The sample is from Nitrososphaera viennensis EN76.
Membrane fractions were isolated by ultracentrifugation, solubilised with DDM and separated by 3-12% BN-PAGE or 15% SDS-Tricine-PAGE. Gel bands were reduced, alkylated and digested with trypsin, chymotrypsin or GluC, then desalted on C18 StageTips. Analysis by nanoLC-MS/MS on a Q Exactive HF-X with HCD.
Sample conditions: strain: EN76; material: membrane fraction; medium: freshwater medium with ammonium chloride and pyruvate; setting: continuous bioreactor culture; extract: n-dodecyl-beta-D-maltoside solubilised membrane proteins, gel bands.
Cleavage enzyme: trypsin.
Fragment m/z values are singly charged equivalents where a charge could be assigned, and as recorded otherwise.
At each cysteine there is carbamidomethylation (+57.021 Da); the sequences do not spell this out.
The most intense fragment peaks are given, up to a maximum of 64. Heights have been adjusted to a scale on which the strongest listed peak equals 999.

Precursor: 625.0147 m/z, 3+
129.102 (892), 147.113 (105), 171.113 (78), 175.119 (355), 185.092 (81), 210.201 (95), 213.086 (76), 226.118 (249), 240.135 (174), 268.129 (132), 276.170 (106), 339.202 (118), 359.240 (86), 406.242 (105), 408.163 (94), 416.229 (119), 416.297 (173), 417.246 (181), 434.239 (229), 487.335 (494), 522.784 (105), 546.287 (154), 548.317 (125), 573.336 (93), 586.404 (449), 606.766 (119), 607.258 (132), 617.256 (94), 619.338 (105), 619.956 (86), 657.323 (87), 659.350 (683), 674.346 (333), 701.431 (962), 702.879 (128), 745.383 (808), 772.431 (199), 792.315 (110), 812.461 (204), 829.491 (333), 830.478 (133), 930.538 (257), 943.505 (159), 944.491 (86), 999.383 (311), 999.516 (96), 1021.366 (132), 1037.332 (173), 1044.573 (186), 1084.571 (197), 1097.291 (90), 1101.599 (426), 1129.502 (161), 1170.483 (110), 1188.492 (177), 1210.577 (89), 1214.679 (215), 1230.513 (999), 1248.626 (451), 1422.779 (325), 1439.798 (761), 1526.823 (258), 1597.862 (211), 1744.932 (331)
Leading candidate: KFASPQLGNTQDVALRK (very strong)
Modified residues: none
Calculated monoisotopic mass: 1872.0217 Da
Precursor error: +0.3 ppm
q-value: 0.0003
Protein: ABC uptake transporter, substrate-binding protein (NVIE_024150, A0A060HND3)
Taxon: Nitrososphaera viennensis
Measured neutral mass: 1872.022 Da
Peak assignments: 701.43 -> y6, 129.10 -> y1-H2O, 1439.80 -> y13, 659.35 -> b6, 487.34 -> y4, 586.40 -> y5, 1101.60 -> y10, 829.49 -> y7, 1744.93 -> y16, 1422.78 -> y13-NH3, 1526.82 -> y14, 930.54 -> y8, 226.12 -> int. PQ, 434.24 -> b4, 1214.68 -> y11, 1597.86 -> y15, 812.46 -> y7-NH3, 772.43 -> b7, 1084.57 -> y10-NH3, 1044.57 -> y9, 416.30 -> y3, 943.51 -> b9, 416.23 -> b4-H2O, 339.20 -> int. PQL, 276.17 -> b2, 147.11 -> y1, 406.24 -> y7-H2O++, 619.34 -> precursor-NH3+++, 522.78 -> b10++, 185.09 -> int. SP, 171.11 -> int. LG